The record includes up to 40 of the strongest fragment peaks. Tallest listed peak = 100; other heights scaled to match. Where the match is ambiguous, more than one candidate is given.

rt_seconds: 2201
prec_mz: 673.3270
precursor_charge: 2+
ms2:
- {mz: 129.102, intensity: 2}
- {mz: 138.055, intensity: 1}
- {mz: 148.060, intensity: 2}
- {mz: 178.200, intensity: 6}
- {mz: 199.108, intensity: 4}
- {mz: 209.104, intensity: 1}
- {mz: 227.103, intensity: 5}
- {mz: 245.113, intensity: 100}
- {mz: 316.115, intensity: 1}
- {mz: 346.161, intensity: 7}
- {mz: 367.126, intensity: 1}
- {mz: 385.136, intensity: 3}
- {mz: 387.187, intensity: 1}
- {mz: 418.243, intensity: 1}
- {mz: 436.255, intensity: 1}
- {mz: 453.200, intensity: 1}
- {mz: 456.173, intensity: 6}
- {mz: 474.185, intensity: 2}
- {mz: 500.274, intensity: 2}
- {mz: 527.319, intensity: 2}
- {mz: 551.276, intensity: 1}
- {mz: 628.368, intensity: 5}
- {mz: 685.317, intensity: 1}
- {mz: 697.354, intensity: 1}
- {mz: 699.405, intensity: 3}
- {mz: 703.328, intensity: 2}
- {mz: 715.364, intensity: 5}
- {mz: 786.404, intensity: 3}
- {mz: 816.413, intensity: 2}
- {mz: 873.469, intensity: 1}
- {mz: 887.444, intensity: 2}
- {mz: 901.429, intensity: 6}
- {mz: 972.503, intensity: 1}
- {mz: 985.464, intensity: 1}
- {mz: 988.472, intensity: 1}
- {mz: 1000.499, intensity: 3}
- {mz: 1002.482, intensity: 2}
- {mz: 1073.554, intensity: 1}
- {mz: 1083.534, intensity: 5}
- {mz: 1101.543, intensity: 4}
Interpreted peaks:
148.060: y1 +E
245.113: y2 +P
346.161: y3 +T
316.115: b3 +(ac)-ADS
474.185: b5 +SA
715.364: b7 +KI
786.404: b8 +A
901.429: b9 +D
1000.499: b10 +V
1101.543: b11 +T
551.276: b11^2
227.103: y2-H2O
385.136: b4-H2O
456.173: b5-H2O
697.354: b7-H2O
1083.534: b11-H2O
972.503: a10
1073.554: a11
199.108: int. TP
387.187: int. ADVT
Shortlist:
* (ac)-ADSSAKIADVTPE (prob. 99%)
Modified residues: acetylation on the N-terminus; Formula: C56H92N14O24; Monoisotopic mass: 1344.6409 Da; Error: -1.1 ppm; Backbone bonds with an ion: 8 of 12; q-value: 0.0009; From protein: Uncharacterized protein (LOC112275815, A9SVQ5); Location: 2-14; Neutral mass: 1344.639 Da; Stretches of unproven order: A1-S3, S4-A5, K6-I7

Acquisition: Sample source (organism): Physcomitrium patens. The sample: material: gametophore; extract: endogenous peptides. No protease was added before measurement. Fragmentation: HCD; instrument: Q Exactive HF.